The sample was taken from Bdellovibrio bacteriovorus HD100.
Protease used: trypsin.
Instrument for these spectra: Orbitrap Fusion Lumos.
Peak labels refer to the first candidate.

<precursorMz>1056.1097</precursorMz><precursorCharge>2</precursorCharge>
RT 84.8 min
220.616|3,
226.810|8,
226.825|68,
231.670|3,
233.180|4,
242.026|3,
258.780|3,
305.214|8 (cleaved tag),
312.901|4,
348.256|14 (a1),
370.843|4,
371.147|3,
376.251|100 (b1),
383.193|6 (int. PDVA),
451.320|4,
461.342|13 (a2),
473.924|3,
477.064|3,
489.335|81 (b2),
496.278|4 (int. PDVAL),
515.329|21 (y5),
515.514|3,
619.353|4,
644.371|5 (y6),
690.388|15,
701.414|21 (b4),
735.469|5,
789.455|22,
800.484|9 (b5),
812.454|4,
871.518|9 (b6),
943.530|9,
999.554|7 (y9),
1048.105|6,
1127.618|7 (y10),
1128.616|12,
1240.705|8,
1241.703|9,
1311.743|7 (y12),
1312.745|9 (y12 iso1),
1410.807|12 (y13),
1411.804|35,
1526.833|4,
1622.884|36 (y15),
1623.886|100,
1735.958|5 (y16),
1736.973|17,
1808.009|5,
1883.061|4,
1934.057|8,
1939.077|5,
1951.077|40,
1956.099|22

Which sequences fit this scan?
[+304.2071]-AIPDVALQQNIEGLVAR (0.99)

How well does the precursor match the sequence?
Calculation gives m/z 1056.1108, hence an error of -1.1 ppm.

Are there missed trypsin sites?
No.

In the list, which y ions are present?
y5, y6, y9, y10, y12, y13, y15 and y16.

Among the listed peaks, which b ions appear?
b1, b2, b4, b5 and b6.